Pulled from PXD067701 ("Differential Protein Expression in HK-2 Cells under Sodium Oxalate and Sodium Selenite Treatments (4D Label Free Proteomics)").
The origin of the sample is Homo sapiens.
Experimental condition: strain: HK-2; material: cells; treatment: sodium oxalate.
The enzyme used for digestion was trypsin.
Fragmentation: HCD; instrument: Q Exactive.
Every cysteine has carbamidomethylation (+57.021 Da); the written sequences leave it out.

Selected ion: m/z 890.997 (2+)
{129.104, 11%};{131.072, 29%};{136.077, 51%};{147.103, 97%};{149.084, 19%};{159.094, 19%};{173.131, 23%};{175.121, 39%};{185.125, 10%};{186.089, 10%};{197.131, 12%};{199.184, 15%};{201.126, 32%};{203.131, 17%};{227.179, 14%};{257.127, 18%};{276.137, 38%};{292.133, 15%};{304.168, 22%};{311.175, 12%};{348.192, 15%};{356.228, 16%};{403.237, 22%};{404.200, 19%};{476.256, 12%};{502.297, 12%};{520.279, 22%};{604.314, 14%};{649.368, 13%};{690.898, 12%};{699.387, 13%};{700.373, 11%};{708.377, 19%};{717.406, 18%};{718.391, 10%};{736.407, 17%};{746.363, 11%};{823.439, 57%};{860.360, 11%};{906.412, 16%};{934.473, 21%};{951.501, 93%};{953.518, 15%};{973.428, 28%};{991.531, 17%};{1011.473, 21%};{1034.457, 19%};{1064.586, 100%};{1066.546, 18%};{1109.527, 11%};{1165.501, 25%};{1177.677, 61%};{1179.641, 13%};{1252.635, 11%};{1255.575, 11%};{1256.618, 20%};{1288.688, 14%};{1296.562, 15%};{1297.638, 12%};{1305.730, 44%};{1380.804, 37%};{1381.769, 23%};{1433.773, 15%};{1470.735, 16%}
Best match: SLFQQLIQSSFVVER
ID confidence: near certain, 99%
Could also be: -
Elemental formula: C81H129N21O24; Calculated monoisotopic mass: 1779.9519 Da; Intensity explained: 52%; Cleavages seen: 13 of 14; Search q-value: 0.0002; Protein: Signal transducer and activator of transcription 1-alpha/beta (STAT1, P42224); Residues: 307-321; Observed mass: 1779.979 Da; Stretches of unproven order: S1-L2
Ion assignments: y1 175.121, y2 304.168, y3 403.237, y4 502.297, y5 649.368, y6 736.407, y7 823.439, y8 951.501, y9 1064.586, y10 1177.677, y11 1305.730, y12 1433.773, b2 201.126, b3 348.192, b4 476.256, b5 604.314, b6 717.406, y6-H2O 718.391, y8-NH3 934.473, y11-NH3 1288.688, b6-H2O 699.387, b6-NH3 700.373, a2 173.131, int LI-CO 199.184, int LI 227.179, int QQ 257.127, int FQ 276.137, int FQQ 404.200